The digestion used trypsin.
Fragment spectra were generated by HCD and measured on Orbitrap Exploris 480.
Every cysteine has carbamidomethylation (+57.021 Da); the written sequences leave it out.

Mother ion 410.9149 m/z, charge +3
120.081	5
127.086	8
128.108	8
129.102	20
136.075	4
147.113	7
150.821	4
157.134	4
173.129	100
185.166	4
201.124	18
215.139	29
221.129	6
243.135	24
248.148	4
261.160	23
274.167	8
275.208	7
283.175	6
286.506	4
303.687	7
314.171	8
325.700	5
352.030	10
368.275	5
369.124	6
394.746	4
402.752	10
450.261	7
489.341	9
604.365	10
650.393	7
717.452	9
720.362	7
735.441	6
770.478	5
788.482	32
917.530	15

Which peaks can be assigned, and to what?
147.113 y_1 +K, 275.208 y_2 +K, 489.341 y_4 +TL, 604.365 y_5 +D, 717.452 y_6 +L, 788.482 y_7 +A, 394.746 y_7 2+, 917.530 y_8 +E, 201.124 b_2 +TV, 129.102 y_1-H2O, 770.478 y_7-H2O, 450.261 y_8-H2O 2+, 173.129 a_2, 215.139 internal TL, 243.135 internal LE, 314.171 internal LEA

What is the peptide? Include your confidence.
TVLEALDTLKK
Confidence in the match: firm, 99%
Also possible: nothing close

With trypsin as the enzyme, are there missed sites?
1 (after K10).

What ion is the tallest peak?
m/z 173.129 is identified as a_2, representing the first 2 residues (TV), charge 1+, minus CO.

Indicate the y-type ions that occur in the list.
y1, y2, y4, y5, y6, y7 and y8.

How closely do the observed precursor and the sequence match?
By calculation the m/z is 410.9150, which means an error of -0.2 ppm.